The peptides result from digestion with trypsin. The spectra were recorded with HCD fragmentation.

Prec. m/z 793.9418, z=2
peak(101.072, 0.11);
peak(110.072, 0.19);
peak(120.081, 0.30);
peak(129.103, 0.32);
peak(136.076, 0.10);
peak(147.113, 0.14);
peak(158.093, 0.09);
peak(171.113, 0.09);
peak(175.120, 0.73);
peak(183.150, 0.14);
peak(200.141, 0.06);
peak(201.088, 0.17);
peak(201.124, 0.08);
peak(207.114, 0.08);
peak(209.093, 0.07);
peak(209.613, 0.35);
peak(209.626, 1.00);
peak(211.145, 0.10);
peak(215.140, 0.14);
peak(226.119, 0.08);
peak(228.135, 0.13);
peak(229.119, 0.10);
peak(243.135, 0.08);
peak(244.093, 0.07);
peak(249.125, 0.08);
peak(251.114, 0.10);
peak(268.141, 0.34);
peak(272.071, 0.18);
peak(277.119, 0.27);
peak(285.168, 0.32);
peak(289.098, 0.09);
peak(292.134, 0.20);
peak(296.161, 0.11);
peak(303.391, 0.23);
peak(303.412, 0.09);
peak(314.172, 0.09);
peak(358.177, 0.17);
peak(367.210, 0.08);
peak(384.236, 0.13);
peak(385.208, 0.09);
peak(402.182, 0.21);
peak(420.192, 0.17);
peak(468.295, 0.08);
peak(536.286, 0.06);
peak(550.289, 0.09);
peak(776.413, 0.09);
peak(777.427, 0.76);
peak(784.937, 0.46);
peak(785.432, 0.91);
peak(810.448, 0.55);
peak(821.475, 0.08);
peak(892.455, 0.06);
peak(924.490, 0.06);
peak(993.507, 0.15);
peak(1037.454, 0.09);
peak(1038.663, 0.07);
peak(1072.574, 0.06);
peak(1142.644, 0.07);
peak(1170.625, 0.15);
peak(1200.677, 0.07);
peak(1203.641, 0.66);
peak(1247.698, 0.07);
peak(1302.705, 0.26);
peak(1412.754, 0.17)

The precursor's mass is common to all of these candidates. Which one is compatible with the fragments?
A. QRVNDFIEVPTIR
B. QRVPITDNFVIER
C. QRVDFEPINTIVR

B, sequence QRVPITDNFVIER.

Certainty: confident
Marked peaks: 101.072 a1 | 120.081 immonium F | 158.093 y1-NH3 | 175.120 y1 | 183.150 int(PI-CO) | 211.145 int(PI) | 215.140 int(IT) | 243.135 int(IE) | 268.141 b2-NH3 | 285.168 b2 | 367.210 b3-NH3 | 384.236 b3 | 536.286 b9(2+) | 777.427 y6 | 784.937 p-H2O(2+) | 785.432 p-NH3(2+) | 810.448 b7 | 892.455 y7 | 924.490 b8 | 993.507 y8 | 1170.625 b10 | 1203.641 y10 | 1302.705 y11 | 1412.754 b12